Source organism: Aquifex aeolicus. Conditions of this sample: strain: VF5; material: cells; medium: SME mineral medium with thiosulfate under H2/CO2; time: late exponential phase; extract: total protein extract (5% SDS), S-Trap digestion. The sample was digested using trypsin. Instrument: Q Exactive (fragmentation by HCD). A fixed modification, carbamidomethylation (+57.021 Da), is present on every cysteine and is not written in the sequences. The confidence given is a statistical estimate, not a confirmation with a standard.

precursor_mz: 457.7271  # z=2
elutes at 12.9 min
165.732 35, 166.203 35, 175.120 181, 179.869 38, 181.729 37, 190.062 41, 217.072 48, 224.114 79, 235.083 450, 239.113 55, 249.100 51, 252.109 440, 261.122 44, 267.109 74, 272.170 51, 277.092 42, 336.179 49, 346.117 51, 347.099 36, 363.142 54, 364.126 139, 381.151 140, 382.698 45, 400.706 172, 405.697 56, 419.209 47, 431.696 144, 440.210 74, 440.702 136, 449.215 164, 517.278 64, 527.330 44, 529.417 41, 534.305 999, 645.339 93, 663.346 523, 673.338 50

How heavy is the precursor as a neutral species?
The value is 913.440 Da, the product of (m/z − 1.00728) and 2.

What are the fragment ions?
175.120 y1 | 224.114 a2 | 235.083 b2-NH3 | 239.113 internal-HE-CO | 249.100 internal-HE-H2O | 252.109 b2 | 261.122 internal-PY | 267.109 internal-HE | 363.142 b3-H2O | 364.126 b3-NH3 | 381.151 b3 | 400.706 y6(2+) | 449.215 precursor-NH3(2+) | 517.278 y4-NH3 | 534.305 y4 | 645.339 y5-H2O | 663.346 y5

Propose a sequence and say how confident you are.
NHEPYVR
Match confidence: fairly high
Could also be: nothing close